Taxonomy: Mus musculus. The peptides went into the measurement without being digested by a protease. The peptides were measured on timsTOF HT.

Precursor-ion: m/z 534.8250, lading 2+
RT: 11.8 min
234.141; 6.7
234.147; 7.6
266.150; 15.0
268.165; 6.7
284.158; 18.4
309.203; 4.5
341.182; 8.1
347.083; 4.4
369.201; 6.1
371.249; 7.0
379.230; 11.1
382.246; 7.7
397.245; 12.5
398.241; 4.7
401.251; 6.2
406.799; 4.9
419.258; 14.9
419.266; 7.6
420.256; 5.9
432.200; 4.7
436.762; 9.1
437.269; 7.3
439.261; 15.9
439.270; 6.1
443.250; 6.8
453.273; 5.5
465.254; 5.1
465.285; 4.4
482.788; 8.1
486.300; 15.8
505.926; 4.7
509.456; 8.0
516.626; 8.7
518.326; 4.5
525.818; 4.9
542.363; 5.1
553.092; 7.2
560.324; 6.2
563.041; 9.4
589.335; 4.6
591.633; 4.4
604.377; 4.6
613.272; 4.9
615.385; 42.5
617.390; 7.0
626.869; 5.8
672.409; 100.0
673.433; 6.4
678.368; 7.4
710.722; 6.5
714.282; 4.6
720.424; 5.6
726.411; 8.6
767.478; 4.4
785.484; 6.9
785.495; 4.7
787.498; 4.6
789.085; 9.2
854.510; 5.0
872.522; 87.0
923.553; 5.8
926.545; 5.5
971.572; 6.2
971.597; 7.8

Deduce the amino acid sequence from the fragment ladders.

The precursor sits at m/z 534.8250 with charge 2+, so the neutral mass is 1067.635 Da.

y series | from C-terminus | start H2O + H+ (19.018):
y2 234.147: +215.129 = a gap consistent with K + S
y4 419.258: +185.111 = a gap consistent with G + K
y5 518.326: +99.068 = V
y6 615.385: +97.059 = P
y7 672.409: +57.024 = G
y8 785.484: +113.075 = L/I
y9 872.522: +87.038 = S
y10 971.597: +99.075 = V
Going from the last y ion to the whole peptide (MH+): 97.05 = P

b ladder, starting at 1.007 for a proton, read from the N-terminus:
b(n) 284.158: +283.151 = a gap consistent with P + W
b(n) 397.245: +113.087 = L/I

These steps get as far as PVSLGPV[185.111 Da][215.129 Da], leaving the gaps open. L is written for L/I.

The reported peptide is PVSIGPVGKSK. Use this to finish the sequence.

GK weighs 185.116, for the gap of 185.111.
SK weighs 215.127, for the gap of 215.129.
Peptide mass: 1067.634 Da (calculated).

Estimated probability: 0.99
Ions assigned: 234.147 [y2+], 266.150 [b3-H2O+], 268.165 [int(IGP)], 284.158 [b3+], 379.230 [b4-H2O+], 382.246 [int(PVGK)], 397.245 [b4+], 401.251 [y4-H2O+], 419.258 [y4+], 436.762 [y9++], 486.300 [y10++], 518.326 [y5+], 525.818 [p-H2O++], 615.385 [y6+], 672.409 [y7+], 767.478 [y8-H2O+], 785.484 [y8+], 854.510 [y9-H2O+], 872.522 [y9+], 971.597 [y10+]